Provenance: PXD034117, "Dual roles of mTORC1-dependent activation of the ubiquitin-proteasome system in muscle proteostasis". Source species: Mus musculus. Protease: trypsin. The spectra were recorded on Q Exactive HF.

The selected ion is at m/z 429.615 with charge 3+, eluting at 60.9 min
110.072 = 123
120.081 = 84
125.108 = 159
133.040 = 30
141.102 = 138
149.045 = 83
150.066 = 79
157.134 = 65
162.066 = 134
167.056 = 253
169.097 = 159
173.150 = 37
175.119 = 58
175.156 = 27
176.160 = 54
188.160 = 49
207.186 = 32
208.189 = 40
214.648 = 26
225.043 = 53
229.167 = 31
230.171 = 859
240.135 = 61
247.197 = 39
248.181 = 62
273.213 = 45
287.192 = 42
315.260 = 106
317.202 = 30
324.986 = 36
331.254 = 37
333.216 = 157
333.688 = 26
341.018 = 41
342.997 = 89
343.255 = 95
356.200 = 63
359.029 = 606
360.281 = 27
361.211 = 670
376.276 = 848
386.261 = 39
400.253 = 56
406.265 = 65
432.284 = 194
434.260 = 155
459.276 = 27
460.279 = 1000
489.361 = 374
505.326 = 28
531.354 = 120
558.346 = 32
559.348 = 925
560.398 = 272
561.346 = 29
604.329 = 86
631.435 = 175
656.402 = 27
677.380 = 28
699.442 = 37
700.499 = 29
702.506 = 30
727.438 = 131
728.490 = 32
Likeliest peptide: (+229.16)-MVVPAALK(+229.16)
ID confidence: confident
Mods: a TMT 6/10/11-plex tag on the N-terminus and a TMT 6/10/11-plex tag on K8
Molecular formula: C54[13C]8H109N11[15N]2O13S
Monoisotopic mass: 1285.8198 Da
Share of listed intensity explained: 65%
Backbone bonds with an ion: 7 of 7
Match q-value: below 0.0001
Peak annotations: 141.102 (int. PA-CO); 169.097 (int. PA); 230.171 (tag ion); 240.135 (int. PAA); 333.216 (a1); 361.211 (b1); 376.276 (y1); 432.284 (a2); 460.279 (b2); 489.361 (y2); 531.354 (a3); 559.348 (b3); 560.398 (y3); 631.435 (y4); 656.402 (b4); 699.442 (a5); 727.438 (b5); 728.490 (y5)